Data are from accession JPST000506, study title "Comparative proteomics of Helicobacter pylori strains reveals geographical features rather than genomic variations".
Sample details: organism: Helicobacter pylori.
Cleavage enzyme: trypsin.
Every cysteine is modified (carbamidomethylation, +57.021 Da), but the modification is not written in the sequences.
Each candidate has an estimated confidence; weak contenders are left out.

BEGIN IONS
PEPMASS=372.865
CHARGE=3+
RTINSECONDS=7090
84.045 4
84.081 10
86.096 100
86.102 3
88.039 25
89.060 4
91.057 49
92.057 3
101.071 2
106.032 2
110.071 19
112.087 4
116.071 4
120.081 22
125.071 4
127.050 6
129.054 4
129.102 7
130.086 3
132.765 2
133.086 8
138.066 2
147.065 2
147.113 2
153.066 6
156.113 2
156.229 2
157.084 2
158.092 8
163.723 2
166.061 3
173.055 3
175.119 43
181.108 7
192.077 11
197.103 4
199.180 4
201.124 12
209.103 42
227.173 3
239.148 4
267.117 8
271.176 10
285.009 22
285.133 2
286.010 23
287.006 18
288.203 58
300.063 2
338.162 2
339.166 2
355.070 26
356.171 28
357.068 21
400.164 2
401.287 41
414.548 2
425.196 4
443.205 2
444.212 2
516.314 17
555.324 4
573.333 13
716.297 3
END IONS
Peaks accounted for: 86.096 imm. L/I; 88.039 imm. D; 110.071 imm. H; 112.087 imm. R-NH3; 120.081 imm. F; 158.092 y1-NH3; 173.055 internal-GD; 175.119 y1; 181.108 a2; 199.180 internal-LL-CO; 209.103 b2; 227.173 internal-LL; 271.176 y2-NH3; 285.133 internal-HF; 288.203 y2; 338.162 b3-H2O; 356.171 b3; 401.287 y3; 425.196 b4-H2O; 443.205 b4; 516.314 y4; 555.324 y5-H2O; 573.333 y5; 716.297 b7
Peptide call: AHFSTGDLLR (99%)
Mods: none | Elemental formula: C49H77N15O15 | Bonds covered: 8 of 9 | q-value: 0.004 | Protein match: Adenylate kinase (adk, P56104) | Observed mass: 1115.573 Da | Specificity: one end was not made by the enzyme